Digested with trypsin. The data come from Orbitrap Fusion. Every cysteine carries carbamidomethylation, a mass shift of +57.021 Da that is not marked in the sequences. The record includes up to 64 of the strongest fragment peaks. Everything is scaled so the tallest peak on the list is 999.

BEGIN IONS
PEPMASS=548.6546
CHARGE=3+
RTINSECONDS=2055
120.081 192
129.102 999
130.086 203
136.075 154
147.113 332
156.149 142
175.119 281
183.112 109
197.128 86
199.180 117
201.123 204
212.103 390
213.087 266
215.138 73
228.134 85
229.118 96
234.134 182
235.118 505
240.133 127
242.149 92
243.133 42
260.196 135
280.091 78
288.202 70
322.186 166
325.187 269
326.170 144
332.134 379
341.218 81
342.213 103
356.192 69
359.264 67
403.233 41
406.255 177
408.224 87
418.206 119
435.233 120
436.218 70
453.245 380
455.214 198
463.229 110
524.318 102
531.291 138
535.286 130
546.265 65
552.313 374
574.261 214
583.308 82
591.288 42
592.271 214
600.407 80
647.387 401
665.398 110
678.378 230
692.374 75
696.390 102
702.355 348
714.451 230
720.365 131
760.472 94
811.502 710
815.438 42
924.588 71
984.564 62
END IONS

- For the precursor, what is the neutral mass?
  From (m/z − 1.00728) × 3 we get 1642.942 Da.

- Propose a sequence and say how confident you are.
  HPDLEKIPNLQVIK
Conf.: 0.99

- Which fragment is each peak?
  129.102: y1-H2O
130.086: y1-NH3
147.113: y1
235.118: b2
260.196: y2
325.187: int(IPN)
326.170: int(PDL)
332.134: b3-H2O
341.218: int(LQV)
356.192: int(NLQ)
359.264: y3
406.255: y7++
408.224: b7-H2O++
435.233: a4
453.245: int(PNLQ)
455.214: int(PDLE)
463.229: b4
552.313: int(PNLQV)
574.261: b5-H2O
583.308: int(PDLEK)
592.271: b5
600.407: y5
665.398: int(PNLQVI)
692.374: a6
696.390: int(PDLEKI)
702.355: b6-H2O
714.451: y6
720.365: b6
811.502: y7
815.438: b7-H2O
924.588: y8

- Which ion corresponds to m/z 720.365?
  Peak m/z 720.365 -> b6: the first 6 residues (HPDLEK), charge 1+.